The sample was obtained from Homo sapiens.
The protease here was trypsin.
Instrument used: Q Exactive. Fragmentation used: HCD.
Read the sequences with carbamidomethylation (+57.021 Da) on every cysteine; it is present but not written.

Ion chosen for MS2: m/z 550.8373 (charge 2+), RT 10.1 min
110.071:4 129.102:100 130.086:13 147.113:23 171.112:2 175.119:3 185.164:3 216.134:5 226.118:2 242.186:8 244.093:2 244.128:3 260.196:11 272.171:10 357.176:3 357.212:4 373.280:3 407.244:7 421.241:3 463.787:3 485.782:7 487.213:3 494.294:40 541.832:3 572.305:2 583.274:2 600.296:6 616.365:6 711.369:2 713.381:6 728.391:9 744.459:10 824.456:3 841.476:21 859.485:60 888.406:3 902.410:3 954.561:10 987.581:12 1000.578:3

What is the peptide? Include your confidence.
{"IKDKNEILK": 0.99}

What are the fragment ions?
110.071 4 ?
129.102 100 y1-H2O
130.086 13 y1-NH3
147.113 23 y1
171.112 2 ?
175.119 3 ?
185.164 3 ?
216.134 5 KD-CO internal
226.118 2 ?
242.186 8 b2
244.093 2 NE internal
244.128 3 KD internal
260.196 11 y2
272.171 10 ?
357.176 3 NEI internal
357.212 4 b3
373.280 3 y3
407.244 7 ?
421.241 3 b7++
463.787 3 ?
485.782 7 y8-NH3++
487.213 3 DKNE internal
494.294 40 y8++
541.832 3 prec-H2O++
572.305 2 ?
583.274 2 ?
600.296 6 ?
616.365 6 y5
711.369 2 b6-NH3
713.381 6 ?
728.391 9 b6
744.459 10 y6
824.456 3 b7-NH3
841.476 21 b7
859.485 60 y7
888.406 3 ?
902.410 3 ?
954.561 10 b8
987.581 12 y8
1000.578 3 ?

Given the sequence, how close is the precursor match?
A theoretical m/z of 550.8373 puts the error at -0.1 ppm.

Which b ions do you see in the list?
b2, b3, b6, b7 and b8.